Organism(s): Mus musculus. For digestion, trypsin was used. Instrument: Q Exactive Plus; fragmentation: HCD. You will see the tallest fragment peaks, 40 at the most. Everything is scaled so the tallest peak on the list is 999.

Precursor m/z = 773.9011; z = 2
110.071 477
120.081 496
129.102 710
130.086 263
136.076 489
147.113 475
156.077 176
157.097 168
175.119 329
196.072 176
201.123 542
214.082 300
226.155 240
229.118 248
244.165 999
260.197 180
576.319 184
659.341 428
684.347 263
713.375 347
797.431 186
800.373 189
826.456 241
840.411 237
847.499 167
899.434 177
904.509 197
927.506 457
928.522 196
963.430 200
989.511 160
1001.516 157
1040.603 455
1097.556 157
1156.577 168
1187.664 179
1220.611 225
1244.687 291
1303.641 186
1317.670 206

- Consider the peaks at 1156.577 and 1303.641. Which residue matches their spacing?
  Peak-to-peak difference 147.064; matches phenylalanine (F), residue mass 147.068.

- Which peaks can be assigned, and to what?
  147.113	y1
244.165	y2
576.319	y5
713.375	y6
826.456	y7
927.506	y8
1040.603	y9
1187.664	y10
1244.687	y11
1156.577	b12
1303.641	b13
129.102	y1-H2O
130.086	y1-NH3
226.155	y2-H2O
214.082	b3-H2O
110.071	imm H
120.081	imm F

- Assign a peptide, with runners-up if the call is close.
  GSSAGFLTLHNAFPK
Reliability: confident, 99%

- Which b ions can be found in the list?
  b12 and b13.

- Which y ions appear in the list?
  y1, y2, y5, y6, y7, y8, y9, y10 and y11.

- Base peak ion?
  m/z 244.165 is identified as y2, representing the last 2 residues (PK), charge 1+.

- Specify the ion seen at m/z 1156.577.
  m/z 1156.577: b12, the first 12 residues (GSSAGFLTLHNA), charge 1+.